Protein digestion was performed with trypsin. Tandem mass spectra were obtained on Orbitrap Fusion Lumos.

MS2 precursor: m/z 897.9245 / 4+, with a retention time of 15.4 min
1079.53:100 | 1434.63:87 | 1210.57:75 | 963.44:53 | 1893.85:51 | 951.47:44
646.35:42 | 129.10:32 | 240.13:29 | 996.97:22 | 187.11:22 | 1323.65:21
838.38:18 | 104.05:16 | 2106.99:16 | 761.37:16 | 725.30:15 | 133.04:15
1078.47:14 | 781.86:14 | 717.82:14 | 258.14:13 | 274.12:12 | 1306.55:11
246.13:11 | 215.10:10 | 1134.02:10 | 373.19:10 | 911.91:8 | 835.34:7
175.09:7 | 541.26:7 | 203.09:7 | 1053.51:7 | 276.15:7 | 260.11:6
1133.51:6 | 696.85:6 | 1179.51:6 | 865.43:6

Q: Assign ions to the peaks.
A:
* 104.05 = M immonium
* 129.10 = y1-H2O
* 133.04 = C(cam) immonium
* 175.09 = internal-AM-CO
* 187.11 = a2
* 203.09 = internal-AM
* 215.10 = b2
* 246.13 = internal-LC[Carbamidomethyl]-CO
* 258.14 = y2-H2O
* 260.11 = internal-MQ
* 274.12 = internal-LC[Carbamidomethyl]
* 276.15 = y2
* 373.19 = internal-LQM
* 646.35 = y5
* 717.82 = y13 2+
* 725.30 = b6
* 761.37 = y6
* 781.86 = y14 2+
* 838.38 = b7
* 911.91 = y16 2+
* 951.47 = b8
* 963.44 = y8
* 996.97 = y18 2+
* 1053.51 = y19 2+
* 1078.47 = y9
* 1079.53 = b9
* 1133.51 = y20 2+
* 1179.51 = y10
* 1210.57 = b10
* 1323.65 = b11
* 1434.63 = y13
* 1893.85 = y17

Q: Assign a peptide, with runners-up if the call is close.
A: DVMQNHLLQMLC[Carbamidomethyl]LVAMEKPASTDSDDVRDEK, probability 99%

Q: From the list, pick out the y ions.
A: y2, y5, y6, y8, y9, y10, y13, y14, y16, y17, y18, y19 and y20.

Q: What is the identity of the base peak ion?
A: The m/z 1079.53 peak is b9, meaning the first 9 residues (DVMQNHLLQ), charge 1+.